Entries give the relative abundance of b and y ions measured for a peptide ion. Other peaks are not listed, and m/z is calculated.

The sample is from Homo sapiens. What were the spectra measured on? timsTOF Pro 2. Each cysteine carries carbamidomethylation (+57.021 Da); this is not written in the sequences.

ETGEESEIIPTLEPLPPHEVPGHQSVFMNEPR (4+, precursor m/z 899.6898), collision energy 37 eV
<peaks>
272.17;100% = y_2
417.16;85% = b_4
490.24;78% = y_8++
515.26;53% = y_4
546.20;75% = b_5
554.27;73% = y_9++
633.24;37% = b_6
646.30;63% = y_5
699.83;70% = y_12++
749.37;37% = y_13++
762.28;93% = b_7
793.37;65% = y_6
875.36;17% = b_8
930.94;43% = y_16++
979.47;18% = y_8
979.47;80% = y_17++
988.45;22% = b_9
1084.54;65% = y_19++
1149.06;72% = y_20++
1205.60;68% = y_21++
1304.65;18% = y_23++
</peaks>

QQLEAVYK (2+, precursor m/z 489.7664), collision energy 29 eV
<peaks>
257.12;59% = b_2
310.18;100% = y_2
409.24;39% = y_3
480.28;58% = y_4
570.29;26% = b_5
609.32;22% = y_5
722.41;19% = y_6
832.42;10% = b_7
</peaks>

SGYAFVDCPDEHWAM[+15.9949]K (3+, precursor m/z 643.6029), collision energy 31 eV
<peaks>
294.15;22% = y_2
308.12;93% = b_3
344.67;60% = y_5++
365.19;49% = y_3
379.16;53% = b_4
515.23;56% = y_8++
526.23;33% = b_5
551.26;51% = y_4
595.24;67% = y_9++
625.30;23% = b_6
652.76;39% = y_10++
688.32;47% = y_5
702.29;68% = y_11++
740.33;26% = b_7
775.82;59% = y_12++
811.34;100% = y_13++
817.37;48% = y_6
892.87;28% = y_14++
921.38;43% = y_15++
932.39;23% = y_7
1029.45;54% = y_8
1189.48;13% = y_9
1304.50;24% = y_10
</peaks>

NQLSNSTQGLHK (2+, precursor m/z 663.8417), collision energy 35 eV
<peaks>
243.11;100% = b_2
284.17;32% = y_2
356.19;13% = b_3
397.26;34% = y_3
443.22;86% = b_4
454.28;41% = y_4
582.34;78% = y_5
644.30;13% = b_6
683.38;58% = y_6
770.42;35% = y_7
884.46;35% = y_8
971.49;20% = y_9
1043.51;15% = b_10
1084.57;70% = y_10
</peaks>

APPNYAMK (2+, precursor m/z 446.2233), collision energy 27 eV
<peaks>
278.15;10% = y_2
349.19;20% = y_3
512.25;25% = y_4
543.26;23% = b_5
614.29;5% = b_6
626.30;23% = y_5
723.35;100% = y_6
820.40;11% = y_7
</peaks>

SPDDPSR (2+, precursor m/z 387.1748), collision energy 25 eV
<peaks>
300.12;57% = b_3
359.20;100% = y_3
415.15;59% = b_4
474.23;83% = y_4
589.26;14% = y_5
686.31;57% = y_6
</peaks>